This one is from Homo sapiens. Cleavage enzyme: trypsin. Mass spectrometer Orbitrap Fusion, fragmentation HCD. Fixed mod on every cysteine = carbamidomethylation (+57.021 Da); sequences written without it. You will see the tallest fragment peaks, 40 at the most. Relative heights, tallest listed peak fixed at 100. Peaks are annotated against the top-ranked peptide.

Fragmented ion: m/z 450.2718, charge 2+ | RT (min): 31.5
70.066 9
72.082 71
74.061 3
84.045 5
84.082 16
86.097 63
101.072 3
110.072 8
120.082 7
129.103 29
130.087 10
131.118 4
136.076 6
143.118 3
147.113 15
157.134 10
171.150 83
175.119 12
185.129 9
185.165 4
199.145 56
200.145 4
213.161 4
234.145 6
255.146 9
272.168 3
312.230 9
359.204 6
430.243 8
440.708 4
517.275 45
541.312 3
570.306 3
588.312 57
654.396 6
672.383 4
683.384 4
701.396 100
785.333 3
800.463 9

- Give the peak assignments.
  175.12 = y1; 272.17 = y2; 359.20 = y3; 430.24 = y4; 517.28 = y5; 588.31 = y6; 701.40 = y7; 800.46 = y8; 199.15 = b2; 312.23 = b3; 255.15 = y2-NH3; 570.31 = y6-H2O; 683.38 = y7-H2O; 171.15 = a2; 157.13 = internal LA-CO; 185.13 = internal LA; 185.17 = internal VL-CO; 213.16 = internal VL; 70.07 = Imm-P; 72.08 = Imm-V; 86.10 = Imm-L/I

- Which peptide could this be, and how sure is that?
  VVLASASPR (99%)

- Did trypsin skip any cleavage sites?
  The peptide contains none.

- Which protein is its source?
  Probable bifunctional dTTP/UTP pyrophosphatase/methyltransferase protein (ASMTL, O95671), residues 15 to 23.